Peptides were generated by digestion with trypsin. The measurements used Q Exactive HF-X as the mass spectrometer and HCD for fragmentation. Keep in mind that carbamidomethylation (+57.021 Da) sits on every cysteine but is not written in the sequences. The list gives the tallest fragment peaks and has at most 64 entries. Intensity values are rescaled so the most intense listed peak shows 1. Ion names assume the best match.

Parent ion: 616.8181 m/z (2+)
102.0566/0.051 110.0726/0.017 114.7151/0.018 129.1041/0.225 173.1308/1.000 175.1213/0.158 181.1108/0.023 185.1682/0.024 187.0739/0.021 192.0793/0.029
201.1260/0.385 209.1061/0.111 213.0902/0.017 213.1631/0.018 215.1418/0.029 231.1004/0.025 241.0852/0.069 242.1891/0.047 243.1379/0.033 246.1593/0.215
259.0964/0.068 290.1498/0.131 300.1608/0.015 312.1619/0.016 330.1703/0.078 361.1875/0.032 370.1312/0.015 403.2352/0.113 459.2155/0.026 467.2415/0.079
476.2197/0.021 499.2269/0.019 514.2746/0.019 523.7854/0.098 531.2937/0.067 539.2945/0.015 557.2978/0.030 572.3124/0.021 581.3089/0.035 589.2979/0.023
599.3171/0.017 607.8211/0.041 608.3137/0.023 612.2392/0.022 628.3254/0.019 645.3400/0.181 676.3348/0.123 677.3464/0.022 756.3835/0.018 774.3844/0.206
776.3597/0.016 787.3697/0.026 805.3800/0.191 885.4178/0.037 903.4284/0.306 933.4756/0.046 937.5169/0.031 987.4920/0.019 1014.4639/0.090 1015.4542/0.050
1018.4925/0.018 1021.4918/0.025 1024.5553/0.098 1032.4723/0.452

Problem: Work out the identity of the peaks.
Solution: 102.0566 is immonium E | 175.1213 is y1 | 187.0739 is b2 | 246.1593 is y2 | 300.1608 is b3 | 361.1875 is y3 | 467.2415 is y8(2+) | 476.2197 is y4 | 523.7854 is y9(2+) | 539.2945 is b5-H2O | 557.2978 is b5 | 589.2979 is y5 | 676.3348 is y6 | 787.3697 is y7-H2O | 805.3800 is y7 | 933.4756 is y8

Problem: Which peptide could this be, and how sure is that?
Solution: ADLKESIDDAR (0.99)
Another precursor seems to contribute: SLEEENQLDR (2+), giving 201.1260 is b2 | 290.1498 is y2 | 330.1703 is b3 | 403.2352 is y3 | 459.2155 is b4 | 531.2937 is y4 | 645.3400 is y5 | 774.3844 is y6 | 903.4284 is y7 | 1032.4723 is y8